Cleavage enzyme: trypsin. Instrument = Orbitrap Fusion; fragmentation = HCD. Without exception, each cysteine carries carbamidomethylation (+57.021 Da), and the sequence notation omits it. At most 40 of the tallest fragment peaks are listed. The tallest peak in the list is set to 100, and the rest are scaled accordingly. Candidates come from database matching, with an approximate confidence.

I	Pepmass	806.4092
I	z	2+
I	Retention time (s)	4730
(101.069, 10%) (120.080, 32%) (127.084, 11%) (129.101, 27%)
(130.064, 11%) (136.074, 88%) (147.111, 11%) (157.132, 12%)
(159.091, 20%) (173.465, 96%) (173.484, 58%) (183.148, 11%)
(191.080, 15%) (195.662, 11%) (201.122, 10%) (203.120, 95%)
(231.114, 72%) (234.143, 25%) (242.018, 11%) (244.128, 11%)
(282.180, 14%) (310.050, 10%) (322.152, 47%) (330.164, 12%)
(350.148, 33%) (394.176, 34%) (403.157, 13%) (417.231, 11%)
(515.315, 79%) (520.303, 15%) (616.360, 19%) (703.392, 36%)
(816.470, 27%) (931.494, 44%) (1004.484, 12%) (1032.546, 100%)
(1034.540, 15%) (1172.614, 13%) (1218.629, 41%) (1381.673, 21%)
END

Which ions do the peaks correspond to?
1032.546 (y10); 203.120 (a2); 136.074 (imm. Y); 515.315 (y5); 231.114 (b2); 322.152 (internal YW-CO); 931.494 (y9); 1218.629 (y11); 703.392 (y7); 394.176 (b3); 350.148 (internal YW); 816.470 (y8); 129.101 (y1-H2O); 234.143 (y2); 1381.673 (y12); 159.091 (imm. W); 616.360 (y6); 282.180 (internal PAI); 403.157 (internal WTD); 330.164 (internal TDI); 147.111 (y1); 201.122 (internal IS)

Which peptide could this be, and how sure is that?
MVYWTDISTPAISK (firm)

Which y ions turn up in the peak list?
y1, y2, y5, y6, y7, y8, y9, y10, y11 and y12.

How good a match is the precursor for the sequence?
The computed m/z is 806.4080; the error is therefore +1.5 ppm.

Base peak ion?
m/z 1032.546 represents y10, namely the last 10 residues (TDISTPAISK), charge 1+.

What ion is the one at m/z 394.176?
At m/z 394.176 the ion is b3, which denotes the first 3 residues (MVY), charge 1+.